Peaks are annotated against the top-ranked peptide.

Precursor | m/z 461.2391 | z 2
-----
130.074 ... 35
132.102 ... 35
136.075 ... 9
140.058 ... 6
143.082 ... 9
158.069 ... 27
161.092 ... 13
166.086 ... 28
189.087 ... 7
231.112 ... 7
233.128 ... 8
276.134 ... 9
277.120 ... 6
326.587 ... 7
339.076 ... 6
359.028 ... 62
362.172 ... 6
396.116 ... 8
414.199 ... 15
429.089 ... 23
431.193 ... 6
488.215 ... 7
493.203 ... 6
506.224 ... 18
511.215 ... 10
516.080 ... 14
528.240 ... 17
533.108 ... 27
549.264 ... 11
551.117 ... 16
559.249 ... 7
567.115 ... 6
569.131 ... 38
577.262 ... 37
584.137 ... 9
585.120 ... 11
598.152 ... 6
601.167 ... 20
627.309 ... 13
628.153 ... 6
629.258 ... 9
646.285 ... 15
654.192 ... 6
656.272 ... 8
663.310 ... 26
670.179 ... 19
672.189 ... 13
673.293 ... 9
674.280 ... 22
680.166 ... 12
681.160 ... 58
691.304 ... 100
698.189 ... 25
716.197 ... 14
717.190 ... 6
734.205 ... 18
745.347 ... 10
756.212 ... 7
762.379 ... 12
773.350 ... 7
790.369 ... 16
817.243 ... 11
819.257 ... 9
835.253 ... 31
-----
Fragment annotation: 691.30 b7, 577.26 b6, 132.10 y1, 663.31 a7, 674.28 b7-NH3, 506.22 b5, 790.37 b8, 762.38 a8, 549.26 a6, 673.29 b7-H2O, 136.08 immonium Y, 773.35 b8-NH3, 488.22 b5-H2O, 559.25 b6-H2O
Best match: PSYSAANVL
Assignment confidence: fair
Precursor neutral mass: 920.464 Da

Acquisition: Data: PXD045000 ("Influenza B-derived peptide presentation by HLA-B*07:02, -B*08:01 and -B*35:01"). Material from Homo sapiens was analysed. Sample details: strain: C1R.B*35:01; material: B-lymphoblastoid cells; genotype: transfected with HLA-B*35:01; treatment: uninfected; extract: HLA class I peptides immunopurified with W6/32 antibody; fraction: pool 4. Digestion: none; peptides measured without protease treatment. Source instrument: Q Exactive.